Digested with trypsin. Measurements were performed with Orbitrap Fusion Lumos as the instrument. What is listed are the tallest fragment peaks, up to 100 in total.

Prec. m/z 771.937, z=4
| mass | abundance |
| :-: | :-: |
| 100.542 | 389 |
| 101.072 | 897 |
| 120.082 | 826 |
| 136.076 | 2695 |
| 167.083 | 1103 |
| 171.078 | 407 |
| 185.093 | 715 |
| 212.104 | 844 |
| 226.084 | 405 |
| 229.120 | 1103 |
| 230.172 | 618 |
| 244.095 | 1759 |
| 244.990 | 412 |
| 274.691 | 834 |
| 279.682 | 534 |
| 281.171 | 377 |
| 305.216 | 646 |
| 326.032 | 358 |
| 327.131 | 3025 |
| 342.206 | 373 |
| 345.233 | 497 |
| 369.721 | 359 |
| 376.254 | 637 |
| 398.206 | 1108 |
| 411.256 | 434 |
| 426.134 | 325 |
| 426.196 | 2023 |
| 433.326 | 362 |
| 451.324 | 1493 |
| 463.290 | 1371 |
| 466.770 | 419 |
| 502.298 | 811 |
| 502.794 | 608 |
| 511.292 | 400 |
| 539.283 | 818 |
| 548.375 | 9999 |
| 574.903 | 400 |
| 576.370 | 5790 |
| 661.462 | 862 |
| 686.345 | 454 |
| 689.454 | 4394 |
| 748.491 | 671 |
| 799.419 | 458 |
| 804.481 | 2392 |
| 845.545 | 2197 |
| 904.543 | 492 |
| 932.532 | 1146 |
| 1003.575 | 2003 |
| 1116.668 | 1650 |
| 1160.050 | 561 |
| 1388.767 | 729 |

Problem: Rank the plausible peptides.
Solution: [+304.2071]-ASLLDQALPNDVLFSSTYPSLPK[+304.2071]
Certainty: 0.99

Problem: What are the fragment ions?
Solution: imm Q = 101.072; imm F = 120.082; imm Y = 136.076; PS-H2O internal = 167.083; PS internal = 185.093; PN internal = 212.104; LD internal = 229.120; DQ internal = 244.095; y2 2+ = 274.691; intact tag = 305.216; PND internal = 327.131; LLD internal = 342.206; b1 = 376.254; y1 = 451.324; b2 = 463.290; PNDVL internal = 539.283; y2 = 548.375; b3 = 576.370; y3 = 661.462; b4 = 689.454; y4 = 748.491; b5 = 804.481; y5 = 845.545; a6 = 904.543; b6 = 932.532; b7 = 1003.575; b8 = 1116.668

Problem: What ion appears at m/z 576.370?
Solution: The peak at m/z 576.370 belongs to b3, i.e. the first 3 residues (ASL), charge 1+.

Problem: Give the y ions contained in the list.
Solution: y1, y2, y3, y4 and y5.